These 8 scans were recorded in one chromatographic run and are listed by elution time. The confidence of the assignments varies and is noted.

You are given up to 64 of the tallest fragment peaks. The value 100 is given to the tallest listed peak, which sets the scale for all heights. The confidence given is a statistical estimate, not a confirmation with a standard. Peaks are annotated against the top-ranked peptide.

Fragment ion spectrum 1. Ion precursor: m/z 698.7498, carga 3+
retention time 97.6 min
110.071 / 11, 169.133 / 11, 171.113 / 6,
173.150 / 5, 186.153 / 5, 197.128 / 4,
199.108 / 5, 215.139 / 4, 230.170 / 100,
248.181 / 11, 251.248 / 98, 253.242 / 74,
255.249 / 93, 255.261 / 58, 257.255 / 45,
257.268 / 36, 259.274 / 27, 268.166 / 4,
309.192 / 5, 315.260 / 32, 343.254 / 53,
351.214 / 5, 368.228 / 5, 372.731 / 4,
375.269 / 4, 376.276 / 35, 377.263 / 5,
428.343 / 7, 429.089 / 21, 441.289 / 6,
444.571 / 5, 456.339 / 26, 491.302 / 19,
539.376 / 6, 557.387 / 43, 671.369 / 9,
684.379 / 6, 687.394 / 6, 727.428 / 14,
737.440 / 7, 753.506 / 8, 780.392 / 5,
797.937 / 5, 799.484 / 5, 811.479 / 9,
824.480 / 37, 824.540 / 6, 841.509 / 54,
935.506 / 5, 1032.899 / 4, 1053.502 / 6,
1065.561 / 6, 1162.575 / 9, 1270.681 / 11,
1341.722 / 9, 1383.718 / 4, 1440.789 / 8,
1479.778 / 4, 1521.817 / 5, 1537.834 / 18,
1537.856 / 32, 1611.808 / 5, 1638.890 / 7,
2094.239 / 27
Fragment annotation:
376.276 → y1 +K(tmt)
491.302 → y2 +N(deam)
372.731 → y4++ +PR
841.509 → y5 +P
1270.681 → y10
1341.722 → y11 +A
671.369 → y11++
1440.789 → y12 +V
1537.856 → y13 +P
1638.890 → y14 +T
343.254 → b1 +(tmt)-L
456.339 → b2 +I
557.387 → b3 +T
753.506 → b5 +PV
824.540 → b6 +A
727.428 → y4-NH3
824.480 → y5-NH3
539.376 → b3-H2O
315.260 → a1
428.343 → a2
2094.239 → precursor
268.166 → internal PVA
351.214 → internal PPR
230.170 → whole tag
Putative peptide: (tmt)-LITPVAGATAEPPRN(deam)K(tmt) 0.99
Calculated mass: 2093.2250 Da

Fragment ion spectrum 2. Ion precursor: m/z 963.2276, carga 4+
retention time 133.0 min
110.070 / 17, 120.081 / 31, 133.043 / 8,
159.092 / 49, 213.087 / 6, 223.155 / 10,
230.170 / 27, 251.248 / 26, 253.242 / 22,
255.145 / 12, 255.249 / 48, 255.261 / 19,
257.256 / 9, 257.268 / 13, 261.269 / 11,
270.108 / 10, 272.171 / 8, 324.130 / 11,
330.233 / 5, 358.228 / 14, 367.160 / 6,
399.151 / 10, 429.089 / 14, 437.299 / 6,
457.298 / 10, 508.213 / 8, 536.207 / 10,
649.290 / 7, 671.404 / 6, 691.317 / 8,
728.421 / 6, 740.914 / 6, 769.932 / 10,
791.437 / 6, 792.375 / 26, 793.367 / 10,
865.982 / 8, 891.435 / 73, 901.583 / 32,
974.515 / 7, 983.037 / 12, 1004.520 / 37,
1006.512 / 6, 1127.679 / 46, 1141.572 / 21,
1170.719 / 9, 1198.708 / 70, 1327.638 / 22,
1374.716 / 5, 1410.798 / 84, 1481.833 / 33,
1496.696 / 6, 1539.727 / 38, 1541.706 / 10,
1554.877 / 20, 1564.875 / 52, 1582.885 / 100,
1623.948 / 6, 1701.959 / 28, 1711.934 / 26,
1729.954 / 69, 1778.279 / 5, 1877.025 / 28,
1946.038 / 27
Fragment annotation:
272.171 → y2 +PR
691.317 → y6
792.375 → y7 +T
891.435 → y8 +V
1004.520 → y9 +I
1141.572 → y10 +H
1327.638 → y12 +GE
1539.727 → y14 +PD
358.228 → b1 +(tmt)-Q
457.298 → b2 +V
901.583 → b4 +SK(tmt)
1127.679 → b6 +PE
1198.708 → b7 +A
1410.798 → b9 +PD
1481.833 → b10 +A
1582.885 → b11 +T
1729.954 → b12 +F
1877.025 → b13 +F
255.145 → y2-NH3
1564.875 → b11-H2O
1711.934 → b12-H2O
1946.038 → b14-H2O
330.233 → a1
1170.719 → a7
1701.959 → a12
213.087 → internal PD
270.108 → internal PDG
324.130 → internal GEH
399.151 → internal PDGE
536.207 → internal PDGEH
649.290 → internal PDGEHI
110.070 → imm. H
120.081 → imm. F
133.043 → imm. C(cam)
159.092 → imm. W
230.170 → whole tag
Putative peptide: (tmt)-QVSK(tmt)PEAPDATFFSWC(cam)PDGEHIVTATC(cam)SPR isolated at M+1 0.99
Calculated mass: 3847.8704 Da

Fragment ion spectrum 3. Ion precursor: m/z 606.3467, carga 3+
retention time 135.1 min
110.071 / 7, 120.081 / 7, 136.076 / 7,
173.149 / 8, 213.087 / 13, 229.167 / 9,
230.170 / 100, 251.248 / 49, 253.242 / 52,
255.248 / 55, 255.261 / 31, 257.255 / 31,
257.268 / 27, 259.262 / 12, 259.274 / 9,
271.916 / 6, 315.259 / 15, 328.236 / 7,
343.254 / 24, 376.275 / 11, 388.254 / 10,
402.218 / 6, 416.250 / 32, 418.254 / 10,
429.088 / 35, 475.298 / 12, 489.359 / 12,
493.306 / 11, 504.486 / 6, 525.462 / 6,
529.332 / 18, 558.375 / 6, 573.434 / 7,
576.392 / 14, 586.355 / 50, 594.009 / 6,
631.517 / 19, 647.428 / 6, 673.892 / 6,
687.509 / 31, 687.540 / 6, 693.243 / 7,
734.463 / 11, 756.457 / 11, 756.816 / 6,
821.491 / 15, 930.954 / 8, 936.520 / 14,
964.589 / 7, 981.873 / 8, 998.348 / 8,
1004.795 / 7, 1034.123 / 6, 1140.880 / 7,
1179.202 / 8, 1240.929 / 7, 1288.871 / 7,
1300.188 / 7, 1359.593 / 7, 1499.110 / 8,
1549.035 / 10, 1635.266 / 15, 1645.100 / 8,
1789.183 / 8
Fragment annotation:
489.359 → y2 +K(tmt)L
576.392 → y3 +S
647.428 → y4 +A
734.463 → y5 +S
821.491 → y6 +S
936.520 → y7 +N(deam)
416.250 → b1 +(tmt)-W
529.332 → b2 +L
586.355 → b3 +G
558.375 → y3-H2O
388.254 → a1
230.170 → whole tag
Putative peptide: (tmt)-WLGPTPN(deam)SSASK(tmt)L 0.90
Calculated mass: 1816.0136 Da

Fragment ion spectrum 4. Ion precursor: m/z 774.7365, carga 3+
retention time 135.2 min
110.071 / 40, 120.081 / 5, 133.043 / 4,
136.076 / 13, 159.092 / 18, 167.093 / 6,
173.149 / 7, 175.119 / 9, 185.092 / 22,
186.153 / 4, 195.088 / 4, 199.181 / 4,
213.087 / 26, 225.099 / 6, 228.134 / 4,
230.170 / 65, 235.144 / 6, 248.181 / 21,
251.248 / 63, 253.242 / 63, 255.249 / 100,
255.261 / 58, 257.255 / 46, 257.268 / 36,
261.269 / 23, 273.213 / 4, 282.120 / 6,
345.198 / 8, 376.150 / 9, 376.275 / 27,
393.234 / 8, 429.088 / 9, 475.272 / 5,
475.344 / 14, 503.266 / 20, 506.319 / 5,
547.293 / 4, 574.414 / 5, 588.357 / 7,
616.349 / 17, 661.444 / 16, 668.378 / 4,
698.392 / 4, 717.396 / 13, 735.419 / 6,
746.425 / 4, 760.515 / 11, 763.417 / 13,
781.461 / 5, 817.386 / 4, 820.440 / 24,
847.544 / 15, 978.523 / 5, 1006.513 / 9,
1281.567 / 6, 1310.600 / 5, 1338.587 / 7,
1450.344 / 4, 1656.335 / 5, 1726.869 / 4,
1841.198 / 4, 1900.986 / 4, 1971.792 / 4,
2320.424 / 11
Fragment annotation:
376.275 → y1 +K(tmt)
475.344 → y2 +V
574.414 → y3 +V
661.444 → y4 +S
760.515 → y5 +V
847.544 → y6 +S
345.198 → b1 +(tmt)-D
503.266 → b3 +GT
616.349 → b4 +L
763.417 → b5 +F
820.440 → b6 +G
1006.513 → b7 +W
1281.567 → b9 +C(cam)N(deam)
1338.587 → b10 +G
475.272 → a3
588.357 → a4
735.419 → a5
978.523 → a7
1310.600 → a10
282.120 → internal GHS
110.071 → imm. H
120.081 → imm. F
133.043 → imm. C(cam)
159.092 → imm. W
230.170 → whole tag
Putative peptide: (tmt)-DGTLFGWC(cam)N(deam)GHSVSVVK(tmt) 0.90
Calculated mass: 2321.1880 Da

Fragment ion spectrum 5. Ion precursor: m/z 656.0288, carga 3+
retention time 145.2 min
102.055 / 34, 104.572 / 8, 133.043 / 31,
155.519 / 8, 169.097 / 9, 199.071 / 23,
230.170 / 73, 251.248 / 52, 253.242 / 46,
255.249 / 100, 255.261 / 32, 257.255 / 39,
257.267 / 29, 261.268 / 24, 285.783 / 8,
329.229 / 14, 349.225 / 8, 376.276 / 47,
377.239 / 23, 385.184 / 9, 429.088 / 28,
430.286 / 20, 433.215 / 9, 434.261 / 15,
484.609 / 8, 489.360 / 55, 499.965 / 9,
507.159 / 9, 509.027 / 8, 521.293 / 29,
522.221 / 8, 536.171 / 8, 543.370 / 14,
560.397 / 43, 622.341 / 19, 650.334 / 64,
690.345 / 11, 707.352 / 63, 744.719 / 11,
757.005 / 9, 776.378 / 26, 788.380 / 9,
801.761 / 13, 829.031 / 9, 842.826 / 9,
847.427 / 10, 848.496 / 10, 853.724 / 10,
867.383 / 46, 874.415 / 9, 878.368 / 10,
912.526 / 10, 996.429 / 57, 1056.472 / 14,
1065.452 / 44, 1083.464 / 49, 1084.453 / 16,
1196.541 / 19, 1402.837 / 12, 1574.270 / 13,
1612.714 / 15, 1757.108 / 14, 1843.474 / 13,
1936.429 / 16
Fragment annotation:
376.276 → y1 +K(tmt)
489.360 → y2 +L
560.397 → y3 +A
329.229 → y4++ +P
377.239 → b1 +(tmt)-F
434.261 → b2 +G
521.293 → b3 +S
650.334 → b4 +E
707.352 → b5 +G
867.383 → b6 +C(cam)
996.429 → b7 +E
1083.464 → b8 +S
1196.541 → b9 +L
543.370 → y3-NH3
1065.452 → b8-H2O
622.341 → a4
102.055 → imm. E
133.043 → imm. C(cam)
230.170 → whole tag
Putative peptide: (tmt)-FGSEGC(cam)ESLIPALK(tmt) 0.75

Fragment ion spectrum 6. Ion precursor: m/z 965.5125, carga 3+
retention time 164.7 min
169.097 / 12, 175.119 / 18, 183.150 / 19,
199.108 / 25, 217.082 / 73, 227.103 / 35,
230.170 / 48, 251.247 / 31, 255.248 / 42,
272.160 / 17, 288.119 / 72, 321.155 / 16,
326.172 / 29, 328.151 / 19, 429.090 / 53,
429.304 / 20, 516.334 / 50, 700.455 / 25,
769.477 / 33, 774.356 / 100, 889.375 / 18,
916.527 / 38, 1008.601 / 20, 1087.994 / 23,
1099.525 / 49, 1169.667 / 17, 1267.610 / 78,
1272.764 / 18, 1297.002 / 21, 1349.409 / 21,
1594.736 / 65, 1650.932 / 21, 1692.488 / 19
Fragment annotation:
175.119 → y1 +R
774.356 → y5
1099.525 → y8 +PID
1267.610 → y10 +PA
217.082 → b2 +TD
288.119 → b3 +A
916.527 → b7
321.155 → y2-NH3
1169.667 → b10-H2O
169.097 → internal PA
199.108 → internal TP
227.103 → internal PE
272.160 → internal AIS
326.172 → internal PID
328.151 → internal PET
429.304 → internal AK(tmt)
516.334 → internal SAK(tmt)
230.170 → whole tag
Putative peptide: TDAISAK(tmt)LASLPETPAPIDWSYYR 0.90
Calculated mass: 2893.5065 Da

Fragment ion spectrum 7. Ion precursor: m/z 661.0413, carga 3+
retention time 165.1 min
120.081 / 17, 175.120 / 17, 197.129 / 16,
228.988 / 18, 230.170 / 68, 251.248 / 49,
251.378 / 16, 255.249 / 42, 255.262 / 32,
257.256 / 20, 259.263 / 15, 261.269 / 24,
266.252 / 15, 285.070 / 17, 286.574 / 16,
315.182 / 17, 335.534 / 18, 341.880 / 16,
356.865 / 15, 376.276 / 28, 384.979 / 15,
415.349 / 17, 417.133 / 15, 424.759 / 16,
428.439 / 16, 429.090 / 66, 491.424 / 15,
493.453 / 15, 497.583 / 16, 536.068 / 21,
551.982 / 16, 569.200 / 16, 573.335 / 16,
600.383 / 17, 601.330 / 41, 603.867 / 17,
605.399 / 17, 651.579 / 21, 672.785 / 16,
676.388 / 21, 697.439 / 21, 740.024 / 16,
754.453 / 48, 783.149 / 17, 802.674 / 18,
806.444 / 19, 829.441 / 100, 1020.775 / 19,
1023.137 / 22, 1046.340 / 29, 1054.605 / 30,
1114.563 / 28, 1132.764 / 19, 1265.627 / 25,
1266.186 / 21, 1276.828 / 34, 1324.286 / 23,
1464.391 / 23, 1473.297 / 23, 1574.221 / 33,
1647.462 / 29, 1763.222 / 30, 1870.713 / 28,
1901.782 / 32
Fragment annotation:
175.120 → y1 +R
600.383 → y5
697.439 → y6 +P
754.453 → y7 +G
601.330 → b3 +(tmt)-WGQ
829.441 → b5 +ID
1114.563 → b8 +VGE
573.335 → a3
230.170 → whole tag
Putative peptide: (tmt)-WGQIDVGEIGPQALIR 0.90
Calculated mass: 1980.0996 Da

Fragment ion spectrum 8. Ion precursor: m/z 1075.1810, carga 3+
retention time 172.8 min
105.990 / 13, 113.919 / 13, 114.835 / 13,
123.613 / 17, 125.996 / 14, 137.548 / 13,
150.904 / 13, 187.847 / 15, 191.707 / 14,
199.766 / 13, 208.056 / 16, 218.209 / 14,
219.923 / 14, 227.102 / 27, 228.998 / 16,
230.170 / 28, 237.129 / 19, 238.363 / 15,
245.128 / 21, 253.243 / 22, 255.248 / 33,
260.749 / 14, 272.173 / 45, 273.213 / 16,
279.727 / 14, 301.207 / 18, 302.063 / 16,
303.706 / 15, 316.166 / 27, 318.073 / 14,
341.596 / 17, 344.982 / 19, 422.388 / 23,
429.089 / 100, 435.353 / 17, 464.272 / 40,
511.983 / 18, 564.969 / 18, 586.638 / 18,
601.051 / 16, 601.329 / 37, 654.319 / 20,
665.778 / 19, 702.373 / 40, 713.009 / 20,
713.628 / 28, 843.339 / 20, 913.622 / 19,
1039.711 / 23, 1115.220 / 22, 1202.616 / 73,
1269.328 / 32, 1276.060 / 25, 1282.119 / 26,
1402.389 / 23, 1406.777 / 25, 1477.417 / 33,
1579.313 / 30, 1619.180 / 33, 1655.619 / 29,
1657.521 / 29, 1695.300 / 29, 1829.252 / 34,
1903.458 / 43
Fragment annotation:
272.173 → y2 +PR
1202.616 → y10
301.207 → b1 +(tmt)-A
464.272 → b2 +Y
601.329 → b3 +H
702.373 → b4 +T
665.778 → b9-H2O++
273.213 → a1
230.170 → whole tag
Putative peptide: (tmt)-AYHTPDC(cam)NC(cam)QGFIDLPEFPFALEPR 0.80

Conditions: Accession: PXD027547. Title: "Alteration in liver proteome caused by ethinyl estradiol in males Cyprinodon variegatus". Species of origin: Cyprinodon variegatus. The proteins had been digested by trypsin. Spectra from LTQ Orbitrap Elite.